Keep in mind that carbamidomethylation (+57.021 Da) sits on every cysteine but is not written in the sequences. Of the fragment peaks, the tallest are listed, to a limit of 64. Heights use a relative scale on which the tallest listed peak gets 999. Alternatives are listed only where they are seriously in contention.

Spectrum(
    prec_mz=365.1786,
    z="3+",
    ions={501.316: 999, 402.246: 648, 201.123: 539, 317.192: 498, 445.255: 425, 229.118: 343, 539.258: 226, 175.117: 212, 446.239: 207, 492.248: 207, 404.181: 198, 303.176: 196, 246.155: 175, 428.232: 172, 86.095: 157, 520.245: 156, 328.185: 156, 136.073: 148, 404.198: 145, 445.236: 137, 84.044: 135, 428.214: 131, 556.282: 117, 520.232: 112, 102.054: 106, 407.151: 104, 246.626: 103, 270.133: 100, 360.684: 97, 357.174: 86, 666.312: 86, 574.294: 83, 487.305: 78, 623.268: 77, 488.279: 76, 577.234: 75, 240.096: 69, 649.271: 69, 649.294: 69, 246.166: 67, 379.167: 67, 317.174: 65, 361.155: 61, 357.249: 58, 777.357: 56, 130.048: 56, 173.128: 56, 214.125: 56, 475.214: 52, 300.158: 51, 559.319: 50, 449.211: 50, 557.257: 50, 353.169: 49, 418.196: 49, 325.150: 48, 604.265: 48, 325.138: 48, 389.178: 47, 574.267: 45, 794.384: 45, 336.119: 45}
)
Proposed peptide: IADGYEQAAR (almost certain)
Modified residues: none; Elemental formula: C46H72N14O17; Mass error: -5.5 ppm; Cleavages seen: 7 of 9; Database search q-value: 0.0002; Protein: T-complex protein 1 subunit epsilon (CCT5, P48643); Organism: Homo sapiens
Interpreted peaks:
m/z 175.117: y1
m/z 246.155: y2
m/z 317.192: y3
m/z 445.255: y4
m/z 574.294: y5
m/z 794.384: y7
m/z 300.158: b3
m/z 357.174: b4
m/z 520.245: b5
m/z 649.294: b6
m/z 428.232: y4-NH3
m/z 556.282: y5-H2O
m/z 557.257: y5-NH3
m/z 777.357: y7-NH3
m/z 389.178: y7-NH3²⁺
m/z 492.248: a5
m/z 336.119: int DGY
m/z 84.044: immonium E-H2O
m/z 86.095: immonium L/I
m/z 102.054: immonium E
m/z 136.073: immonium Y

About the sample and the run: The sample analysed here came from Homo sapiens. Recorded for this sample: material: induced pluripotent stem cells; strain: 32R1-P32. Cleavage enzyme: trypsin. The peptides were measured on TripleTOF 5600.